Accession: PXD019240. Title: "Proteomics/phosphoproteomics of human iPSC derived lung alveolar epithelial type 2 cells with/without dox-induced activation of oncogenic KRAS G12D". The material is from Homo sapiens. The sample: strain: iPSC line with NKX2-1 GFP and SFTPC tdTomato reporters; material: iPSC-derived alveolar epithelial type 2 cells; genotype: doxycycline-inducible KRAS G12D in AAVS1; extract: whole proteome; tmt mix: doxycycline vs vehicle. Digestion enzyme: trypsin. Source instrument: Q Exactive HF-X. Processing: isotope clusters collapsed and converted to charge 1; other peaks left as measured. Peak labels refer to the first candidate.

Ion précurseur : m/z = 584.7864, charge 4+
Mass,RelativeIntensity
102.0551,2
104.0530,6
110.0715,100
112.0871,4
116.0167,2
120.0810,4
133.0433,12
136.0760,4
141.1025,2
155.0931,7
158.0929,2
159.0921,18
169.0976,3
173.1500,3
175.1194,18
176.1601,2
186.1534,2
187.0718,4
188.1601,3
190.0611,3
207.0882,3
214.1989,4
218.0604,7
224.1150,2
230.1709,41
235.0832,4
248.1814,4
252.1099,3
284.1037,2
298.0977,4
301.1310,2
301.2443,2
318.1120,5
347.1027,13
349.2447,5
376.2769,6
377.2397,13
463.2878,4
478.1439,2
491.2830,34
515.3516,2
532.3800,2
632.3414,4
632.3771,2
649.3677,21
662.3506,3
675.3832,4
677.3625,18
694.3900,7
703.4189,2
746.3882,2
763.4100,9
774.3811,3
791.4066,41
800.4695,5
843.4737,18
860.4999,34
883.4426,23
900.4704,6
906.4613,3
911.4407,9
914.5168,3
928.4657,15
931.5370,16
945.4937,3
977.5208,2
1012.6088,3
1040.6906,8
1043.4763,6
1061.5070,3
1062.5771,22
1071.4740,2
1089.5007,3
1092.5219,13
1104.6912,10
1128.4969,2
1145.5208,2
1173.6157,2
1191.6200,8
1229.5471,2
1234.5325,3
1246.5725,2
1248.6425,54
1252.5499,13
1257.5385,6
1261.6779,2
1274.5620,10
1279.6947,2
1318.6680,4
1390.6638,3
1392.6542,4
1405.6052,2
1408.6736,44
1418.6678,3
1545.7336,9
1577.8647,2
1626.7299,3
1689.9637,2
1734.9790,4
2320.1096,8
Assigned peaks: 175.1194 [y1] | 532.3800 [y2] | 860.4999 [y5] | 931.5370 [y6] | 1062.5771 [y7] | 1191.6200 [y8] | 1248.6425 [y9] | 1408.6736 [y10] | 1545.7336 [y11] | 377.2397 [b1] | 491.2830 [b2] | 677.3625 [b3] | 791.4066 [b4] | 928.4657 [b5] | 1145.5208 [b7] | 1274.5620 [b8] | 1405.6052 [b9] | 158.0929 [y1-NH3] | 515.3516 [y2-NH3] | 675.3832 [y3-NH3] | 843.4737 [y5-NH3] | 914.5168 [y6-NH3] | 1173.6157 [y8-H2O] | 1390.6638 [y10-H2O] | 774.3811 [b4-NH3] | 911.4407 [b5-NH3] | 1071.4740 [b6-NH3] | 1128.4969 [b7-NH3] | 1257.5385 [b8-NH3] | 1626.7299 [b12-H2O] | 349.2447 [a1] | 463.2878 [a2] | 649.3677 [a3] | 763.4100 [a4] | 900.4704 [a5] | 1246.5725 [a8] | 141.1025 [int(AP-CO)] | 169.0976 [int(AP)] | 187.0718 [int(GE)] | 218.0604 [int(C[Carbamidomethyl]G)] | 224.1150 [int(NH-CO)] | 252.1099 [int(NH)] | 298.0977 [int(HC[Carbamidomethyl])] | 301.1310 [int(NW)] | 318.1120 [int(GEM)] | 347.1027 [int(C[Carbamidomethyl]GE)] | 478.1439 [int(C[Carbamidomethyl]GEM)] | 102.0551 [imm. E] | 104.0530 [imm. M] | 110.0715 [imm. H] | 112.0871 [imm. R-NH3] | 120.0810 [imm. F] | 133.0433 [imm. C(cam)] | 159.0921 [imm. W] | 230.1709 [tag ion]
Sequence: [TMT6plex]-FNWNHC[Carbamidomethyl]GEMAPAC[Carbamidomethyl]K[TMT6plex]R
P(correct): 99%
Modifications: a TMT 6/10/11-plex tag on the N-terminus, carbamidomethylation on C6, carbamidomethylation on C13 and a TMT 6/10/11-plex tag on K14
Molecular formula: C95[13C]8H156N28[15N]2O26S3
Theoretical neutral mass: 2335.1178 Da
Mass error: -0.6 ppm
Bonds covered: 12 of 14
Protein: Folate receptor alpha (FOLR1, P15328)
Precursor neutral mass: 2335.116 Da
Order taken from the database: P11-C13